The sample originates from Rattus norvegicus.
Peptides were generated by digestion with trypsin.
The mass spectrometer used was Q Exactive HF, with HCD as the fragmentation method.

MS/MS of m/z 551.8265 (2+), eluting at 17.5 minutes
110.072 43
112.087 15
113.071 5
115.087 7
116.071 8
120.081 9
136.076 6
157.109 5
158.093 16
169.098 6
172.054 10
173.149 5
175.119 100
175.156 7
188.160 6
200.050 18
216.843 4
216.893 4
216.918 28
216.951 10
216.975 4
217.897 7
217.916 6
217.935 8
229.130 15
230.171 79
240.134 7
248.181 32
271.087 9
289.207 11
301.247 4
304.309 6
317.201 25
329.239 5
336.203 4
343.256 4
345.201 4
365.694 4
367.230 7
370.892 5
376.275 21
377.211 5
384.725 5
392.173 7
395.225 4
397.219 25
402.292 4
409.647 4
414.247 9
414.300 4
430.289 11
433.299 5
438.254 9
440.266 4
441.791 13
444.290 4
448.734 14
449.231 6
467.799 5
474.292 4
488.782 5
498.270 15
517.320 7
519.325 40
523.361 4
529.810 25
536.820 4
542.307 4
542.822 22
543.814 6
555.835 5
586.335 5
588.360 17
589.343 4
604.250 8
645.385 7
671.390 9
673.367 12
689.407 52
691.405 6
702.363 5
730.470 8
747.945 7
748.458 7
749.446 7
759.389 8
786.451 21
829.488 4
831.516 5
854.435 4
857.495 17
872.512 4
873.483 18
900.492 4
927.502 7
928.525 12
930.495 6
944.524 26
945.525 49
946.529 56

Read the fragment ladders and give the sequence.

The precursor at m/z 551.8265, charge 2+, has a neutral mass of 1101.638 Da.

y ladder (C-terminus first), start = water + proton (19.018):
y1 175.119: +156.101 = R
y ion 414.247: +239.128 = a gap, not read here
y ion 586.335: +172.088 = tentatively A + T, order unknown
y ion 673.367: +87.032 = S
From the last y ion up to MH+: 429.28 = tentatively L/I + S, or T + V, after taking off the terminal +229.16, order unknown

b ladder from the N-terminus, baseline proton = 1.007:
b1 317.201: +316.194 = S with the terminal +229.16
b2 430.289: +113.088 = L/I
b3 517.320: +87.031 = S
b4 588.360: +71.040 = A
b5 689.407: +101.047 = T
b6 786.451: +97.044 = P
b7 857.495: +71.044 = A
b8 928.525: +71.030 = A
MH+ - H2O - last b ion: 156.11 = R

We match the spectrum to (+229.16)-SLSATPAAR, calculated mass 1101.635 Da. The masses do not tell L from I, so that choice is not read from the ladders.

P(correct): 0.99
Matched peaks: Imm-R-NH3 112.087; y1-H2O 157.109; y1-NH3 158.093; y1 175.119; y2-NH3 229.130; tag ion 230.171; internal PAA 240.134; a1 289.207; b1 317.201; y8-H2O(2+) 384.725; y4-NH3 397.219; a2 402.292; y4 414.247; b2 430.289; y5-NH3 498.270; b3 517.320; parent-H2O(2+) 542.822; y6 586.335; b4 588.360; b5-H2O 671.390; y7 673.367; b5 689.407; b6 786.451; b7 857.495; b8 928.525